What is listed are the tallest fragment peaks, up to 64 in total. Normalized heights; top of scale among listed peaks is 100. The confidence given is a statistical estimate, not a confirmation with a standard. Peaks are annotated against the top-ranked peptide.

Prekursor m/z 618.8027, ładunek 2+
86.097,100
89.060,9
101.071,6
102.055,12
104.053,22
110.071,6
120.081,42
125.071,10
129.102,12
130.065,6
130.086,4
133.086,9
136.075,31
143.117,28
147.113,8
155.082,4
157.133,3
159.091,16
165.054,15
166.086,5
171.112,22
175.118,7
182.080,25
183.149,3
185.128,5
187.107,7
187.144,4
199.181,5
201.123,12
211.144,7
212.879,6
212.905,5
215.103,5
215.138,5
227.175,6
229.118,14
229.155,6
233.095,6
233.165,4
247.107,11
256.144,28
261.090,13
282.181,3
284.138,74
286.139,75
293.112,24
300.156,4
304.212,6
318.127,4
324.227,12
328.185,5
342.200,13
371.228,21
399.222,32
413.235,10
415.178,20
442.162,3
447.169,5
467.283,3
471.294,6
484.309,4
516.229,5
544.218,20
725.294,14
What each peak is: 182.08: y1 +Y; 442.16: y3 +ME; 725.29: y5 +PW; 171.11: b2 +AV; 286.14: b3 +D; 399.22: b4 +L; 293.11: y2-H2O; 143.12: a2; 371.23: a4; 183.15: internal IP-CO; 187.11: internal VD-CO; 199.18: internal LI-CO; 201.12: internal DL-CO; 211.14: internal IP; 215.10: internal VD; 227.18: internal LI; 229.12: internal DL; 233.10: internal ME-CO; 256.14: internal PW-CO; 261.09: internal ME; 284.14: internal PW; 318.13: internal WM; 324.23: internal LIP; 328.19: internal VDL; 342.20: internal DLI; 415.18: internal PWM; 447.17: internal WME; 544.22: internal PWME; 86.10: imm. L/I; 102.06: imm. E; 104.05: imm. M; 136.08: imm. Y; 159.09: imm. W
Likeliest peptide: AVDLIPWMEY (near certain, 99%)
Mods: none; Chemical formula: C59H85N11O16S; Monoisotopic mass: 1235.5896 Da; Mass error: +1.0 ppm; Bond coverage: 6 of 9; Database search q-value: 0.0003; Specificity: one end was not made by the enzyme; Order not fixed by the main ion series: A1-V2, P6-W7, M8-E9

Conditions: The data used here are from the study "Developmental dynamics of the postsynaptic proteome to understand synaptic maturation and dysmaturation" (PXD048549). Species in the dataset: Callithrix jacchus and Mus musculus. Sample details: health: normal; time: adult; extract: postsynaptic density fraction. Enzyme used for proteolysis: trypsin. Fragment spectra were generated by HCD and measured on Q Exactive HF-X.